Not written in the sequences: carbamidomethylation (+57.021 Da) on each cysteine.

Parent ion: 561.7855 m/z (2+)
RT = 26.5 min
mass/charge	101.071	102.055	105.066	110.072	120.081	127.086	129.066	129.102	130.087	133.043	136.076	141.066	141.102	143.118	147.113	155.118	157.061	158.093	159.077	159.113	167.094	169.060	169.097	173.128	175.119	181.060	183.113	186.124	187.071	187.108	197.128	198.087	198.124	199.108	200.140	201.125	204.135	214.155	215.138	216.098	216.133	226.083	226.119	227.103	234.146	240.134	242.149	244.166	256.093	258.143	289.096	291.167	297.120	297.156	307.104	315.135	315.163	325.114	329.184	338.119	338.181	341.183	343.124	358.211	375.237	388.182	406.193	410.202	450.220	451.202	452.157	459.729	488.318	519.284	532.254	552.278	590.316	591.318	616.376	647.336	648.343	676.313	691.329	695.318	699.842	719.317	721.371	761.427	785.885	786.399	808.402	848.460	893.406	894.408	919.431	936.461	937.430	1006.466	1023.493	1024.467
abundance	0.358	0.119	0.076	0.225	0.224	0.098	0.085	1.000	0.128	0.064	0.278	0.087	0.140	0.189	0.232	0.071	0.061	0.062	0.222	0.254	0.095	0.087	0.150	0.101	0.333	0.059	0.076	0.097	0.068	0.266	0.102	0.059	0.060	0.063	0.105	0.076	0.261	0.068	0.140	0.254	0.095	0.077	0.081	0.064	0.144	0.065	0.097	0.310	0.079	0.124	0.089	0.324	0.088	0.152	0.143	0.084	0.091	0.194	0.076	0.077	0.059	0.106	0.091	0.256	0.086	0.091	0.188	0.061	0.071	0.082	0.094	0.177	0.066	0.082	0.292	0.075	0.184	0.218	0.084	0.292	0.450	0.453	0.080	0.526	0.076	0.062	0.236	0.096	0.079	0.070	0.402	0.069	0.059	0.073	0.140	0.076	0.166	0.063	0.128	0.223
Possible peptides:
- M[Oxidation]AGGKAGKDSGK, 30%
- KQ[Deamidated]GSM[Oxidation]KQGGGK, 25%
- something else, 45%
Another sequence also explains some of the peaks.
Neutral mass: 1121.556 Da
Fragment annotation (top candidate): 129.102: y1-H2O, 130.087: y1-NH3, 147.113: y1, 186.124: y2-H2O, 187.108: y2-NH3, 204.135: y2, 291.167: y3, 388.182: y4-H2O, 406.193: y4, 532.254: b6, 919.431: b10

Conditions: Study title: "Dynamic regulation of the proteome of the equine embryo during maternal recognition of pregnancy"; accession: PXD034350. Sample source (organism): Equus caballus. The study examines how the proteome and transcriptome of the equine embryo change during maternal recognition of pregnancy. Embryos were collected by uterine flushing from mares on days 10 to 13 after ovulation, and proteins were compared mainly between small (≤5 mm) and large (≥7 mm) embryos. Digestion enzyme: trypsin. Acquired on Q Exactive HF with HCD.